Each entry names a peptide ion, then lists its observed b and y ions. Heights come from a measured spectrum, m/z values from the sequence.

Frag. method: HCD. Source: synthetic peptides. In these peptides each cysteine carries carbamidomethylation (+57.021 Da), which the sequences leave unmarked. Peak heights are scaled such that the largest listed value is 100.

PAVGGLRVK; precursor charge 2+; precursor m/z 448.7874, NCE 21
147.113   5% (y1)
169.097   70% (b2)
246.181   2% (y2)
268.166   38% (b3)
325.187   8% (b4)
364.742   30% (y7²⁺)
375.735   4% (b8²⁺)
400.261   17% (y8²⁺)
402.282   2% (y3)
495.293   1% (b6)
515.366   3% (y4)
572.388   14% (y5)
629.409   91% (y6)
728.478   100% (y7)
750.462   6% (b8)
799.515   30% (y8)

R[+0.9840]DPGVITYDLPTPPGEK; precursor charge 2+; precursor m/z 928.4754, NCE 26
273.119   9% (b2)
427.194   2% (b4)
430.230   2% (y4)
526.262   12% (b5)
527.282   25% (y5)
628.330   1% (y6)
639.346   8% (b6)
725.383   18% (y7)
740.394   2% (b7)
792.419   100% (y15²⁺)
838.467   9% (y8)
849.933   5% (y16²⁺)
903.457   1% (b8)
953.494   11% (y9)
1018.484   1% (b9)
1116.557   12% (y10)
1131.568   2% (b10)
1217.605   31% (y11)
1329.668   2% (b12)
1330.689   36% (y12)
1429.757   2% (y13)
1486.779   2% (y14)
1583.832   7% (y15)

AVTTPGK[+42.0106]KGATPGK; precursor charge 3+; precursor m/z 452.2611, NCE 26
147.113   2% (y1)
171.113   20% (b2)
272.160   2% (b3)
301.187   11% (y3)
402.235   1% (y4)
443.261   2% (y9²⁺)
491.788   100% (y10²⁺)
530.293   4% (y6)
542.311   17% (y11²⁺)
592.835   73% (y12²⁺)
642.370   3% (y13²⁺)
658.388   2% (y7)
885.515   2% (y9)
982.568   12% (y10)

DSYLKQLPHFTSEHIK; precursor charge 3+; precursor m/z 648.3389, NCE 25
147.113   50% (y1)
541.785   100% (b9²⁺)
548.283   50% (y9²⁺)
714.378   50% (y6)
732.902   100% (y12²⁺)
789.444   50% (y13²⁺)
842.410   100% (b14²⁺)
861.446   50% (y7)
898.952   50% (b15²⁺)

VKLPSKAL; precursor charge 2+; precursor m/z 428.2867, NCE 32
132.102   7% (y1)
203.139   5% (y2)
228.171   37% (b2)
258.163   4% (y5²⁺)
331.234   19% (y3)
341.255   29% (b3)
378.753   9% (y7²⁺)
418.266   12% (y4)
515.319   100% (y5)
628.403   56% (y6)
653.434   2% (b6)
756.498   5% (y7)

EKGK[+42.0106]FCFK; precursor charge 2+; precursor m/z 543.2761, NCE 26
147.113   15% (y1)
258.145   4% (b2)
294.181   13% (y2)
315.166   2% (b3)
414.707   2% (y6²⁺)
454.212   17% (y3)
478.755   39% (y7²⁺)
485.272   4% (b4)
601.280   35% (y4)
632.340   2% (b5)
771.386   8% (y5)
792.371   2% (b6)
828.407   100% (y6)
939.439   5% (b7)

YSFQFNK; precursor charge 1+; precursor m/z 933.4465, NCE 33
147.113   19% (y1)
251.103   38% (b2)
261.156   63% (y2)
398.171   21% (b3)
408.224   100% (y3)
526.230   47% (b4)
536.283   28% (y4)
673.298   17% (b5)
683.351   37% (y5)
770.383   19% (y6)

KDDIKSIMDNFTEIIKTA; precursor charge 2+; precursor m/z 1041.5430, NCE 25
319.198   88% (y3)
359.156   25% (b3)
432.282   25% (y4)
472.240   25% (b4)
545.366   12% (y5)
600.335   50% (b5)
687.367   25% (b6)
769.364   25% (b13²⁺)
800.451   25% (b7)
825.906   50% (b14²⁺)
862.469   12% (y15²⁺)
882.448   75% (b15²⁺)
919.982   25% (y16²⁺)
931.492   25% (b8)
946.495   100% (b16²⁺)
977.496   25% (y17²⁺)
997.019   88% (b17²⁺)
1036.567   38% (y9)
1046.519   38% (b9)

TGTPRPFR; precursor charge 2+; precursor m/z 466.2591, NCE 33
159.076   51% (b2)
175.119   100% (y1)
260.124   22% (b3)
322.187   2% (y2)
336.701   42% (y5²⁺)
387.224   9% (y6²⁺)
415.735   12% (y7²⁺)
419.240   59% (y3)
513.278   14% (b5)
610.331   2% (b6)
672.394   17% (y5)
757.399   27% (b7)
830.463   2% (y7)

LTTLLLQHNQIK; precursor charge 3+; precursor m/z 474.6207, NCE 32
147.113   26% (y1)
215.139   100% (b2)
260.197   14% (y2)
316.187   17% (b3)
320.182   7% (y5²⁺)
384.212   6% (y6²⁺)
388.255   7% (y3)
429.271   10% (b4)
440.754   30% (y7²⁺)
497.296   52% (y8²⁺)
502.298   37% (y4)
542.355   3% (b5)
553.838   29% (y9²⁺)
604.362   34% (y10²⁺)
639.357   58% (y5)
654.885   21% (y11²⁺)
767.416   37% (y6)
880.500   55% (y7)
993.584   33% (y8)
1106.668   6% (y9)
1162.658   1% (b10)

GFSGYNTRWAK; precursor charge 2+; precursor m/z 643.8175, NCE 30
147.113   28% (y1)
205.097   45% (b2)
218.150   12% (y2)
292.129   12% (b3)
349.151   5% (b4)
388.214   3% (y6²⁺)
404.229   9% (y3)
469.746   12% (y7²⁺)
498.257   31% (y8²⁺)
512.214   3% (b5)
535.246   3% (b9²⁺)
541.773   100% (y9²⁺)
560.330   9% (y4)
570.765   3% (b10²⁺)
615.307   19% (y10²⁺)
661.378   17% (y5)
775.421   44% (y6)
883.406   13% (b8)
938.484   21% (y7)
995.506   46% (y8)
1069.485   8% (b9)
1082.538   69% (y9)
1140.522   22% (b10)

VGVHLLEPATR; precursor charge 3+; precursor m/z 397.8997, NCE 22
157.097   3% (b2)
175.119   3% (y1)
222.632   71% (y4²⁺)
276.167   7% (y2)
310.200   3% (b6²⁺)
347.204   15% (y3)
374.721   20% (b7²⁺)
393.224   5% (b4)
423.248   3% (b8²⁺)
444.257   100% (y4)
468.767   11% (y8²⁺)
506.309   9% (b5)
509.290   2% (b10²⁺)
518.301   8% (y9²⁺)
546.812   56% (y10²⁺)
573.299   12% (y5)
619.393   18% (b6)
686.383   9% (y6)
748.435   20% (b7)
799.467   5% (y7)

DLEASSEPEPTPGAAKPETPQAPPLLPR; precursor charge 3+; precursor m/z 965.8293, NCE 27
229.118   12% (b2)
272.172   2% (y2)
346.726   2% (y6²⁺)
358.161   16% (b3)
429.198   13% (b4)
494.801   3% (y9²⁺)
516.230   9% (b5)
603.262   2% (b6)
658.372   3% (y12²⁺)
692.445   8% (y6)
722.420   9% (y13²⁺)
732.305   7% (b7)
757.938   2% (y14²⁺)
763.482   2% (y7)
870.494   21% (y17²⁺)
921.018   1% (y18²⁺)
969.544   26% (y19²⁺)
988.594   6% (y9)
1034.065   2% (y20²⁺)
1082.592   100% (y21²⁺)
1089.641   2% (y10)
1147.113   7% (y22²⁺)
1156.500   1% (b11)
1190.629   13% (y23²⁺)
1234.145   13% (y24²⁺)
1269.664   6% (y25²⁺)
1315.737   12% (y12)
1739.980   1% (y17)